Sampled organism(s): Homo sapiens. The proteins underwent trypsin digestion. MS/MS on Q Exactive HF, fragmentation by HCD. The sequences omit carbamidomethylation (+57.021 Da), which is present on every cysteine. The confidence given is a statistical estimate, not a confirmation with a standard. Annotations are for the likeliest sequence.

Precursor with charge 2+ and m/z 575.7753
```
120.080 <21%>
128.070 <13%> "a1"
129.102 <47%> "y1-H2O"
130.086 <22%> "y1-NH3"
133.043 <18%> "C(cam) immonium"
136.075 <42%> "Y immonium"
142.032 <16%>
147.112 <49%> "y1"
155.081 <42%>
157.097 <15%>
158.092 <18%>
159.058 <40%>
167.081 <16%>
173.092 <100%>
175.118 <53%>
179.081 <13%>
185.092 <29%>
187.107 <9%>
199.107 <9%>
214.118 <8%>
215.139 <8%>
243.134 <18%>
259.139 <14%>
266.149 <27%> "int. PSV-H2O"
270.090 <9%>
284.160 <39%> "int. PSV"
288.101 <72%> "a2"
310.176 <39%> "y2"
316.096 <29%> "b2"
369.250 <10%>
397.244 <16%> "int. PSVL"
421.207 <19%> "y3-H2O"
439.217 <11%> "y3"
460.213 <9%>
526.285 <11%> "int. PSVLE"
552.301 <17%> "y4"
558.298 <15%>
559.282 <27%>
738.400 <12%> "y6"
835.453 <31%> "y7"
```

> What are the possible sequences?
1. [Delta:H(2)C(2)]-ECPSVLEYK, strong

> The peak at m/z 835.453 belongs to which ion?
m/z 835.453: y7, the last 7 residues (PSVLEYK), charge 1+.

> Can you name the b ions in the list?
b2.

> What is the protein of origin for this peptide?
Phosphoserine aminotransferase (PSAT1, Q9Y617), residues 223 to 231.

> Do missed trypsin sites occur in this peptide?
None present.